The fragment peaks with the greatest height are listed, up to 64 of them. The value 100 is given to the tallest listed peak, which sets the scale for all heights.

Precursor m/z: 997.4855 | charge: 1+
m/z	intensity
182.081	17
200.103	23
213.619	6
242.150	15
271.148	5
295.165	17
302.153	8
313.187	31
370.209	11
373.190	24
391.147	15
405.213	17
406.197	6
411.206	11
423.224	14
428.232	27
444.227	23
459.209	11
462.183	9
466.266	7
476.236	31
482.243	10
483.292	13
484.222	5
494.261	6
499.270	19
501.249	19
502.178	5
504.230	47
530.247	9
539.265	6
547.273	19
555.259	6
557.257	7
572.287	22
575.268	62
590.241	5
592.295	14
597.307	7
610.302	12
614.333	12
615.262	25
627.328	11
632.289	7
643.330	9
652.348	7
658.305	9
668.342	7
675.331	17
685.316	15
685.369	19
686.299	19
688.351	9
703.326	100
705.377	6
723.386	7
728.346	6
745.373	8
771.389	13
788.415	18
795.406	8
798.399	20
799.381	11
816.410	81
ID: AMMGLAQLY
Match probability: 0.50
Competing matches: AMMGLAQIY [0.50]
I/L variants: identical fragment masses.
Precursor neutral mass: 996.478 Da
Assignments under the best match: y1 at 182.081 | AQ internal at 200.103 | QL internal at 242.150 | y2 at 295.165 | MGL internal at 302.153 | LAQ internal at 313.187 | GLAQ internal at 370.209 | MGLA internal at 373.190 | b4 at 391.147 | y3-H2O at 405.213 | y3 at 423.224 | a5 at 476.236 | y4 at 494.261 | b5 at 504.230 | a6 at 547.273 | b6-H2O at 557.257 | b6 at 575.268 | a7 at 675.331 | b7-H2O at 685.316 | b7-NH3 at 686.299 | b7 at 703.326 | a8 at 788.415 | y7 at 795.406 | b8-H2O at 798.399 | b8-NH3 at 799.381 | b8 at 816.410

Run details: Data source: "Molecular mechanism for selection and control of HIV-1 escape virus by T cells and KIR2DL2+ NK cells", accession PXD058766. The study's record names Homo sapiens and Human immunodeficiency virus 1. Note that the peptides were measured with no protease digestion. MS instrument: Q Exactive HF.